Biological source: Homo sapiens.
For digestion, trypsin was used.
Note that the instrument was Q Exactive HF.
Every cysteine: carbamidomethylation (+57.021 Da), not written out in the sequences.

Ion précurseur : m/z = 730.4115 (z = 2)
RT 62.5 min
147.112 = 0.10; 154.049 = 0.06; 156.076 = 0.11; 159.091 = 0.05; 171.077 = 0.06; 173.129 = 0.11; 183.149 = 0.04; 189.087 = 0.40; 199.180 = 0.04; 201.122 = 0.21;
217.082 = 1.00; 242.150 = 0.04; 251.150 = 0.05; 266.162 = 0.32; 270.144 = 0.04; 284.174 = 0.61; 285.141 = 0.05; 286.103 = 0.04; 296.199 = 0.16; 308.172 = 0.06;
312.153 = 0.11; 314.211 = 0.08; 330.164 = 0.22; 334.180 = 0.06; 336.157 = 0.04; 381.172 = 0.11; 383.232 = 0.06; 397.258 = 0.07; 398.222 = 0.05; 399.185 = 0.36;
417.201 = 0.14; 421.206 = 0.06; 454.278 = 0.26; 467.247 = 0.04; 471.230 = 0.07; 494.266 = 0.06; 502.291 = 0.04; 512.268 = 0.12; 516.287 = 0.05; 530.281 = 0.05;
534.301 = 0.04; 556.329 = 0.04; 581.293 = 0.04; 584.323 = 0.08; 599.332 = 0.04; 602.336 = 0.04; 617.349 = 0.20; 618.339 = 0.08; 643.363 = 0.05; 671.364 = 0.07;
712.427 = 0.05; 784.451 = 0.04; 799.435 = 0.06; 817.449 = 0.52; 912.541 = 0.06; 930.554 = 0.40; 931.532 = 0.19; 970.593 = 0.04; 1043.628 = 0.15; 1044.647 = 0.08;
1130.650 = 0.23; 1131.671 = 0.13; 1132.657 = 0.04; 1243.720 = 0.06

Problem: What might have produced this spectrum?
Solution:
1) SELSLLSLYGIHK: 99%

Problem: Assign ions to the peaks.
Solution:
| m/z | ion |
|---|---|
| 147.112 | y1 |
| 284.174 | y2 |
| 397.258 | y3 |
| 454.278 | y4 |
| 617.349 | y5 |
| 817.449 | y7 |
| 930.554 | y8 |
| 1043.628 | y9 |
| 1130.650 | y10 |
| 1243.720 | y11 |
| 217.082 | b2 |
| 330.164 | b3 |
| 417.201 | b4 |
| 530.281 | b5 |
| 643.363 | b6 |
| 266.162 | y2-H2O |
| 799.435 | y7-H2O |
| 912.541 | y8-H2O |
| 312.153 | b3-H2O |
| 399.185 | b4-H2O |
| 512.268 | b5-H2O |
| 189.087 | a2 |
| 173.129 | internal LS-CO |
| 201.122 | internal LS |
| 251.150 | internal IH |
| 308.172 | internal GIH |
| 421.206 | internal SLYG |

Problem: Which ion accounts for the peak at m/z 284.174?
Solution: m/z 284.174 corresponds to y2, i.e. the last 2 residues (HK), charge 1+.

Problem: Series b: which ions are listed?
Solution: b2, b3, b4, b5 and b6.